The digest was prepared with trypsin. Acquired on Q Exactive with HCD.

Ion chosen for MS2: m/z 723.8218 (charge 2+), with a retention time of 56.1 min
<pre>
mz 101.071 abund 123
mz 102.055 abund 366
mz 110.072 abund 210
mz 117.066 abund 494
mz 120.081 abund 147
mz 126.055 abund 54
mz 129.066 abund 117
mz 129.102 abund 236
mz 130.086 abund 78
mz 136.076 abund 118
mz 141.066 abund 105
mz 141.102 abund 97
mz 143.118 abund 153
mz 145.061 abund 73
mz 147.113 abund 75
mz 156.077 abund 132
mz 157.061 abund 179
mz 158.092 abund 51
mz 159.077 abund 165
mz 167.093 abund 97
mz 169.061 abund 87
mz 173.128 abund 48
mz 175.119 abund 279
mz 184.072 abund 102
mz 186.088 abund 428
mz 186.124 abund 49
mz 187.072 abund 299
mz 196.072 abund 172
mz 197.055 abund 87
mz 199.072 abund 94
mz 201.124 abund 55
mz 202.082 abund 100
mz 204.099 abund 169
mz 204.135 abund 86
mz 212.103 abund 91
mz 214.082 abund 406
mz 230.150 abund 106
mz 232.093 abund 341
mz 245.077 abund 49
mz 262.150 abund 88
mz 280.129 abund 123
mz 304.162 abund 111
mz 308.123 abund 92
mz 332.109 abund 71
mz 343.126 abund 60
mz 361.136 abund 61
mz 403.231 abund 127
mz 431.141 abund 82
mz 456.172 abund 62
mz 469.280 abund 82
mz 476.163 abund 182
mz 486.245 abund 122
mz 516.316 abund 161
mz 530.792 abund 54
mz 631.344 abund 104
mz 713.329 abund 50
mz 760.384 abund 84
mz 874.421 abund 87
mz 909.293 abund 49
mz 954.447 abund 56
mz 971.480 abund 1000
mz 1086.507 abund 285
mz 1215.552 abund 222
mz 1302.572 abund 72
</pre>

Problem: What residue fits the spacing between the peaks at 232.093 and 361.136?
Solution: The spacing comes out at 129.043. That corresponds to glutamate (E), residue mass 129.043.

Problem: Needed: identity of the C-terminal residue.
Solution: Arginine, written R.

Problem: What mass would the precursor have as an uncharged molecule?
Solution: That works out to 1445.629 Da: (m/z − 1.00728) × 2.

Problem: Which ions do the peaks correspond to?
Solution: 175.119 = y1, 304.162 = y2, 403.231 = y3, 516.316 = y4, 631.344 = y5, 760.384 = y6, 874.421 = y7, 971.480 = y8, 486.245 = y8(2+), 1086.507 = y9, 1215.552 = y10, 1302.572 = y11, 145.061 = b1, 232.093 = b2, 361.136 = b3, 476.163 = b4, 158.092 = y1-17, 954.447 = y8-17, 214.082 = b2-18, 343.126 = b3-18, 117.066 = a1, 204.099 = a2, 212.103 = int PN, 245.077 = int ED, 332.109 = int SED, 456.172 = int EDPN, 102.055 = E immonium

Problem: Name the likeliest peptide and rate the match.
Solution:
1. [+57.0215]-SSEDPNEDIVER | 0.90

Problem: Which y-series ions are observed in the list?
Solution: y1, y2, y3, y4, y5, y6, y7, y8, y9, y10 and y11.